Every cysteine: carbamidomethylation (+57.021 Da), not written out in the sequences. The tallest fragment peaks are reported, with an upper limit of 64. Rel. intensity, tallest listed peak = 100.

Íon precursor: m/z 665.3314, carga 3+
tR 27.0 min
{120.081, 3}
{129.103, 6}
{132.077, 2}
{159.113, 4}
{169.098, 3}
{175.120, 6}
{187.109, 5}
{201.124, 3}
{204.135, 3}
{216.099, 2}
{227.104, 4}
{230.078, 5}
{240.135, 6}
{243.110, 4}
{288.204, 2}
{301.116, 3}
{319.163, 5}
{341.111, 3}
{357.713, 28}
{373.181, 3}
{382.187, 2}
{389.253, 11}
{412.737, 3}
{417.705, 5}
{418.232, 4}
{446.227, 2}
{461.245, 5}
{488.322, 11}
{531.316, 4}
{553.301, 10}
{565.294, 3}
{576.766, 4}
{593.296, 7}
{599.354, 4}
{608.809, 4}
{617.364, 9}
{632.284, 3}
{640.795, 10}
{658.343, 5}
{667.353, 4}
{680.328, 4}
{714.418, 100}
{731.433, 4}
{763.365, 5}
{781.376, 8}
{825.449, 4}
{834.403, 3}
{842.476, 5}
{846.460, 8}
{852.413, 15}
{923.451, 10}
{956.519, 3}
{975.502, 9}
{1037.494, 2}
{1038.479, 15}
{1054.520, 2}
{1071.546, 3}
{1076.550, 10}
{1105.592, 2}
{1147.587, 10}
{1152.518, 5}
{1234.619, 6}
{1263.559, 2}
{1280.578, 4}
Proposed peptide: KSETFSTAADNQPEVTIR
Reliability: 99%
Mods: none
Precursor mass error: -1.4 ppm
Intensity explained: 72%
Stretches of unproven order: K1-T4
Assignments:
ion	m/z
immonium F	120.081
y1	175.120
VT internal	201.124
PE internal	227.104
DN internal	230.078
NQ internal	243.110
y2	288.204
ADN internal	301.116
y6++	357.713
b7-H2O++	382.187
y3	389.253
y7-H2O++	412.737
b8-H2O++	417.705
a4	418.232
b4	446.227
y4	488.322
b11++	576.766
b5	593.296
y5-H2O	599.354
y5	617.364
b12-NH3++	632.284
b12++	640.795
b6	680.328
y6	714.418
b7-H2O	763.365
b7	781.376
y7-NH3	825.449
b8-H2O	834.403
y7	842.476
b8	852.413
b9	923.451
y8	956.519
b10	1038.479
y9-NH3	1054.520
y9	1071.546
b11	1152.518
b12-NH3	1263.559
b12	1280.578

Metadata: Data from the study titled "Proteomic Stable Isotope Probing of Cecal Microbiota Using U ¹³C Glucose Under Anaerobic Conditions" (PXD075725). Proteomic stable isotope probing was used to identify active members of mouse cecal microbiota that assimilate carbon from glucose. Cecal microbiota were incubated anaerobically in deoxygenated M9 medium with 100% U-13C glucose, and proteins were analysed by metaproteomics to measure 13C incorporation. Proteins extracted from anaerobic cultures, FASP trypsin digestion (30 kDa filters), desalted; 1 µg peptides on XSelect CSH C18 nanoLC, 90 min gradient, Orbitrap Fusion DDA, HCD MS2 at 30,000 resolution, 5 m/z isolation window. Sample details: organism: mouse cecal microbiota; treatment: 100% U-13C glucose labelling; medium: deoxygenated M9 medium with 0.3 g/L sodium thioglycolate; setting: anaerobic incubation. The protease used was trypsin. For these measurements the instrument was Orbitrap Fusion Lumos and fragmentation was done by HCD.